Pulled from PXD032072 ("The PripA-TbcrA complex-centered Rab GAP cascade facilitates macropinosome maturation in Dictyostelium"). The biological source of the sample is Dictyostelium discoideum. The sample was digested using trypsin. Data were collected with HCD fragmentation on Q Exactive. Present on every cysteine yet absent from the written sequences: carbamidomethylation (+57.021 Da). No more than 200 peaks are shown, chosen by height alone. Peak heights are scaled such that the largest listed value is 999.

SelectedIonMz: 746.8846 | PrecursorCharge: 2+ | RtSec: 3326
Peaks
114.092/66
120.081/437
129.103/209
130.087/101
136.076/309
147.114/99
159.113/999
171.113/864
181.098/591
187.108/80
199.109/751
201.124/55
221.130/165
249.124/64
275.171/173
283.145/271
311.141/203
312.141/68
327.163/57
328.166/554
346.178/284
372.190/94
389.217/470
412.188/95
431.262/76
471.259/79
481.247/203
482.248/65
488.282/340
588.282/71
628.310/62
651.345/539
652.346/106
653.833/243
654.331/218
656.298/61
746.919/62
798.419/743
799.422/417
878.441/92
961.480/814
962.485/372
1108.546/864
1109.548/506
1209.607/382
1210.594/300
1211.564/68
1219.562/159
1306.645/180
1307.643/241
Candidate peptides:
- SVPTFYFYVNGAK (confidence 0.99)
PTMs: none
Calculated monoisotopic mass: 1491.7398 Da
Precursor error: +9.9 ppm
Share of listed intensity explained: 92%
Protein: Thioredoxin-3 (trxC, P29447)
Location: 72-84
Observed mass: 1491.755 Da
Order not shown by the fragments: S1-V2, G11-A12
Peak annotations: 147.114 y1+, 275.171 y3+, 389.217 y4+, 488.282 y5+, 651.345 y6+, 798.419 y7+, 961.480 y8+, 481.247 y8++, 1108.546 y9+, 1209.607 y10+, 1306.645 y11+, 653.833 y11++, 187.108 b2+, 129.103 y1-H2O+, 130.087 y1-NH3+, 201.124 y2-NH3+, 372.190 y4-NH3+, 471.259 y5-NH3+, 159.113 a2+, 171.113 int(PT-CO), 181.098 int(PT-H2O), 199.109 int(PT), 221.130 int(TF-CO), 249.124 int(TF), 283.145 int(FY-CO), 311.141 int(FY), 328.166 int(PTF-H2O), 346.178 int(PTF), 412.188 int(TFY), 120.081 Imm-F, 136.076 Imm-Y, 312.141 int(FY) iso1, 652.346 y6+ iso1, 654.331 y11++ iso1, 799.422 y7+ iso1, 962.485 y8+ iso1, 1109.548 y9+ iso1, 1307.643 y11+ iso1